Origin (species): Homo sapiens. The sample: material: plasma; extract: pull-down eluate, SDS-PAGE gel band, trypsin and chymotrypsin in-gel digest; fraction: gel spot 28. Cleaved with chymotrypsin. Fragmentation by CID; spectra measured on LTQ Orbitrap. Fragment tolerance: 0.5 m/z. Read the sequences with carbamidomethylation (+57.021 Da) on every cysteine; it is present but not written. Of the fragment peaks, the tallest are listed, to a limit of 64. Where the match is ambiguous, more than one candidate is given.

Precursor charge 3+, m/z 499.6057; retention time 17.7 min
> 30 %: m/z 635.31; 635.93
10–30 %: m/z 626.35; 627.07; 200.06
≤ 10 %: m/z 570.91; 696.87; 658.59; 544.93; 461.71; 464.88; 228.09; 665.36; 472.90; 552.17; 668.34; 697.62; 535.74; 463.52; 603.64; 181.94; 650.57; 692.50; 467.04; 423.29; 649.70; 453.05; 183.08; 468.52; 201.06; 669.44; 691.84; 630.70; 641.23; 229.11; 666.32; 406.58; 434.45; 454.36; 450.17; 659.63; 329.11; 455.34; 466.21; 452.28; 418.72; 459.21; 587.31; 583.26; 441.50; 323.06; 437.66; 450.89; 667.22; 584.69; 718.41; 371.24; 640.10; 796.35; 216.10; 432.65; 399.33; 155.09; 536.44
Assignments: y1 = 181.94; y3 = 423.29; y4 = 552.17; y5 = 665.36; y9^2 = 570.91; y10^2 = 635.31; y11^2 = 691.84; b2 = 228.09; b11^2 = 658.59; y10-H2O^2 = 626.35; a2 = 200.06; y5 M+1 = 666.32
Candidates, best first: {"NIEKISM(+15.99)LEKIY": "high"}
Modified residues: oxidation on M7; Chemical formula: C67H113N15O21S; Theoretical neutral mass: 1495.7956 Da; Matched intensity: 48%; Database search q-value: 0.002; Precursor neutral mass: 1495.795 Da; Cleavage: one end was not made by the enzyme; Order taken from the database: K4-M7, K10-I11